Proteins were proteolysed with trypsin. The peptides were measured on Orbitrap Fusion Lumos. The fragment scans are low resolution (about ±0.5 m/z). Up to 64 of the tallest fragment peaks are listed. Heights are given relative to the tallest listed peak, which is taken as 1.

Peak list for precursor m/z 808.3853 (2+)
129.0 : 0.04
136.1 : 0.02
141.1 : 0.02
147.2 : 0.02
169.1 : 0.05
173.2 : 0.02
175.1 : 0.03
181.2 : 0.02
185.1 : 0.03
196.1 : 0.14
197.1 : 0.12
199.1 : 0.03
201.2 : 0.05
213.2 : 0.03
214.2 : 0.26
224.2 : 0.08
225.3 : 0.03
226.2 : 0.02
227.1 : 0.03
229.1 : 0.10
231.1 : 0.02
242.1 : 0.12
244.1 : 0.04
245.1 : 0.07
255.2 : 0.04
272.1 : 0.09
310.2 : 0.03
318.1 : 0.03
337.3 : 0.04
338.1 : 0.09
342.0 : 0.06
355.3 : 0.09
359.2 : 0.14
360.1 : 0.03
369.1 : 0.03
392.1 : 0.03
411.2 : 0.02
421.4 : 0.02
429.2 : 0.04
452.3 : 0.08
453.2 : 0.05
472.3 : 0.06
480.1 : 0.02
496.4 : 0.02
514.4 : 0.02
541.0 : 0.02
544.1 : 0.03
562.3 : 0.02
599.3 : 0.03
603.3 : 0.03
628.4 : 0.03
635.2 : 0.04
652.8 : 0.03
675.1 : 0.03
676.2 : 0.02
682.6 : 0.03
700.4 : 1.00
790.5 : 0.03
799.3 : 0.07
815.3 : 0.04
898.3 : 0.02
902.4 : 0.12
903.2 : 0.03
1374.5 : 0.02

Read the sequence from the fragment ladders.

The precursor appears at m/z 808.3853 with charge 2+; its neutral mass is 1614.756 Da.

Reading the y ions from the C-terminus, with water plus a proton (19.018) as the start:
y1 175.1: +156.1 = R
y2 272.1: +97.0 = P
y3 359.2: +87.1 = S
y4 472.3: +113.1 = L/I
y5 603.3: +131.0 = M
y6 700.4: +97.1 = P
y7 815.3: +114.9 = D
y8 902.4: +87.1 = S
From the last y ion up to MH+: 713.4 = a stretch that the mass alone does not identify

b series (read from the N-terminus; start 1.007, a proton):
b2 242.1: +241.1 = tentatively K/Q + L/I, order unknown
b3 355.3: +113.2 = L/I
b5 599.3: +244.0 = tentatively D + E, or F + P, or L/I + M, or M(+15.99) + P, order unknown

Joining the ladders at b 599.3 and y 902.4: 115.1 = D

These steps get as far as [241.1]L[244.0]DSDPMLSPR, leaving the gaps open. L = Leu or Ile.

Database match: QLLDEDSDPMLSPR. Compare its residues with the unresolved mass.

- QL: calculated 241.143, observed 241.1
- DE: calculated 244.070, observed 244.0
The peptide's calculated mass is 1614.756 Da.

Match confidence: 99%
Peaks accounted for:
175.1 y_1
272.1 y_2
359.2 y_3
472.3 y_4
603.3 y_5
700.4 y_6
815.3 y_7
902.4 y_8
242.1 b_2
355.3 b_3
599.3 b_5
224.2 b_2-18
337.3 b_3-18
338.1 b_3-17
452.3 b_4-18
898.3 b_8-18
214.2 a_2
799.3 p-18^2+
360.1 y_3 M+1